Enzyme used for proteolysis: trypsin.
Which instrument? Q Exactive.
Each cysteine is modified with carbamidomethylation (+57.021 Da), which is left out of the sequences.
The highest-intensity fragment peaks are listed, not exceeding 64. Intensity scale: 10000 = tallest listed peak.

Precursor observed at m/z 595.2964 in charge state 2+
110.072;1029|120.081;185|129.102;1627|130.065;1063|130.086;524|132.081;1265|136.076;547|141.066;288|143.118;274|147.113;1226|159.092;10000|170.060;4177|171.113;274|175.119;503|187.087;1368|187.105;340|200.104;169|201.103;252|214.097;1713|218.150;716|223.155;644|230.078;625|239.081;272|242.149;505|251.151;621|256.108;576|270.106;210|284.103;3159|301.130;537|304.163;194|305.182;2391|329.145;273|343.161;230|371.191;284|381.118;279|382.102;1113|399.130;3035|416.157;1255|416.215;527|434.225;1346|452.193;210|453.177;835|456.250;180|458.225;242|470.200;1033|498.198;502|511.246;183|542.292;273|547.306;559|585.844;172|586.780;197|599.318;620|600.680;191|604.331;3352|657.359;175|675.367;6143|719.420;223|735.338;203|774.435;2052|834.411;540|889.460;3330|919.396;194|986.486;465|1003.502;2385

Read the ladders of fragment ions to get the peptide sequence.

In neutral form, the 2+ precursor at m/z 595.2964 has a mass of 1188.578 Da.

For the y series, read from the C-terminus and start from water plus a proton (19.018):
y1 147.113: +128.095 = K
y2 218.150: +71.037 = A
y3 305.182: +87.032 = S
y4 434.225: +129.043 = E
y5 547.306: +113.081 = L/I
y6 604.331: +57.025 = G
y7 675.367: +71.036 = A
y8 774.435: +99.068 = V
y9 889.460: +115.025 = D
y10 1003.502: +114.042 = N
Last y ion to whole peptide (MH+): 186.08 = W

Starting from a proton (1.007), the b series reads from the N-terminus:
b2 301.130: +300.123 = tentatively H + Y, or N + W, order unknown
b3 416.157: +115.027 = D

Matched peptide: WNDVAGLESAK. Calculated mass: 1188.578 Da. The steps do not tell L from I, so the letters chosen there are not shown by the ladders.

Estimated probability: 99%
Identified fragments: 147.113 is y1 +K, 218.150 is y2 +A, 305.182 is y3 +S, 434.225 is y4 +E, 547.306 is y5 +L, 604.331 is y6 +G, 675.367 is y7 +A, 774.435 is y8 +V, 889.460 is y9 +D, 1003.502 is y10 +N, 301.130 is b2 +WN, 416.157 is b3 +D, 129.102 is y1-H2O, 130.086 is y1-NH3, 416.215 is y4-H2O, 657.359 is y7-H2O, 986.486 is y10-NH3, 284.103 is b2-NH3, 399.130 is b3-NH3, 498.198 is b4-NH3, 586.780 is p-NH3++, 143.118 is internal-VA-CO, 171.113 is internal-VA, 230.078 is internal-ND, 242.149 is internal-AGL, 329.145 is internal-NDV, 343.161 is internal-DVAG, 371.191 is internal-AGLE, 159.092 is imm(W)